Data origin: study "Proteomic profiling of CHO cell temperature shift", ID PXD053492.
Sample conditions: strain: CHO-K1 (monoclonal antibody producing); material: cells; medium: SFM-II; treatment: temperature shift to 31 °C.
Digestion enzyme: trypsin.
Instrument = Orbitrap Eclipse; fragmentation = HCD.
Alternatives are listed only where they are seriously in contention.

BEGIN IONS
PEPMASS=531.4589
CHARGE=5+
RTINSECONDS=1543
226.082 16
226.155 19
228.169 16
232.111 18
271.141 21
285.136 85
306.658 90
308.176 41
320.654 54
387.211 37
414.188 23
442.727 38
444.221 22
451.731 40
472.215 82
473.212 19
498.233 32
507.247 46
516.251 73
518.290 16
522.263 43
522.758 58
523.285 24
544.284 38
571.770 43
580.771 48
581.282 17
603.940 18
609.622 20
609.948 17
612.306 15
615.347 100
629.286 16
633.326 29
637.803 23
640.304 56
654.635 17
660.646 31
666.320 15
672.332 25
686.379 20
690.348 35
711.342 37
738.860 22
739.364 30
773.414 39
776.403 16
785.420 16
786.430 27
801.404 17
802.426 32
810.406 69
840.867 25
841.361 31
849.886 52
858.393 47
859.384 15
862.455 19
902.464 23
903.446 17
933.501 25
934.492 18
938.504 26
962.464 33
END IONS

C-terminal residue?
Lysine (K).

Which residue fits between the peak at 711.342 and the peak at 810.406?
The distance between the peaks is 99.064, which fits the residue mass of valine (V), 99.068.

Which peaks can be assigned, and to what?
internal KP 226.155, internal VK 228.169, b5^2 285.136, y5^2 308.176, b6^2 320.654, y7^2 387.211, y8-H2O^2 442.727, a4 444.221, y8^2 451.731, b4 472.215, internal DREP 498.233, y9-H2O^2 507.247, y9^2 516.251, y4 518.290, y10-H2O^2 571.770, y10^2 580.771, a6 612.306, y5 615.347, y11-NH3^2 629.286, b12^2 633.326, y11^2 637.803, b6 640.304, y6 686.379, b13^2 690.348, b7 711.342, b14-NH3^2 738.860, b14-NH3^2 isotope 739.364, y7 773.414, b8 810.406, y15-NH3^2 849.886, y15^2 858.393, y8 902.464, b9 938.504

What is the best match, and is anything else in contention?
{"ADREPAAVKPTENNEEESAPKQDK": 0.99}